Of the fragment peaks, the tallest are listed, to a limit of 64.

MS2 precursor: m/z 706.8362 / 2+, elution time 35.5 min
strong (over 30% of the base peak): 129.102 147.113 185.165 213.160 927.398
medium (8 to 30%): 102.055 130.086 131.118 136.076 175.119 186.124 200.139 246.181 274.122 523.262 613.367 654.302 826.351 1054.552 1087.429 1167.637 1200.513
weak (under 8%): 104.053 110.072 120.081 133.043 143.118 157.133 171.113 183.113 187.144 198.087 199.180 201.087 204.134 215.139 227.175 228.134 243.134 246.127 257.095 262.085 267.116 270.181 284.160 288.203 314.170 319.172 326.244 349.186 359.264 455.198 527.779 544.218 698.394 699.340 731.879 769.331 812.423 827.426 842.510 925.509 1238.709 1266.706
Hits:
1. VILC[Carbamidomethyl]TGDMGFGSR - very high
Mods: carbamidomethylation on C4; Elemental formula: C59H97N17O19S2; Share of listed intensity explained: 51%; Protein match: Serine--tRNA ligase (serS, B6ENN5); Species: Aliivibrio salmonicida; Stretches of unproven order: V1-I2, G9-F10, G11-S12
Matched peaks: 104.053 (M immonium) | 120.081 (F immonium) | 133.043 (C(cam) immonium) | 175.119 (y1) | 185.165 (a2) | 199.180 (int. IL-CO) | 213.160 (b2) | 227.175 (int. IL) | 246.127 (int. LC[Carbamidomethyl]-CO) | 262.085 (int. C[Carbamidomethyl]T) | 274.122 (int. LC[Carbamidomethyl]) | 319.172 (y3) | 326.244 (b3) | 455.198 (y9-H2O++) | 523.262 (y5) | 544.218 (y10++) | 654.302 (y6) | 769.331 (y7) | 826.351 (y8) | 927.398 (y9) | 1087.429 (y10) | 1200.513 (y11)
Probable second peptide in the scan: NLAERDLIELVK [z=2] - 147.113 (y1) | 228.134 (b2) | 246.181 (y2) | 359.264 (y3) | 699.340 (b6) | 812.423 (b7) | 925.509 (b8) | 1054.552 (b9) | 1167.637 (b10) | 1266.706 (b11)

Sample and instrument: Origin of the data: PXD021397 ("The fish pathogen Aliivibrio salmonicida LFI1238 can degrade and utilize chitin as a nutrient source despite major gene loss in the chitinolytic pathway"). Sampled organism(s): Aliivibrio salmonicida LFI1238. Sample conditions: strain: LFI1238; medium: minimal medium with 1% beta-chitin as sole carbon source; time: mid-exponential phase. The proteins had been digested by trypsin. Mass spectrometer Q Exactive, fragmentation HCD.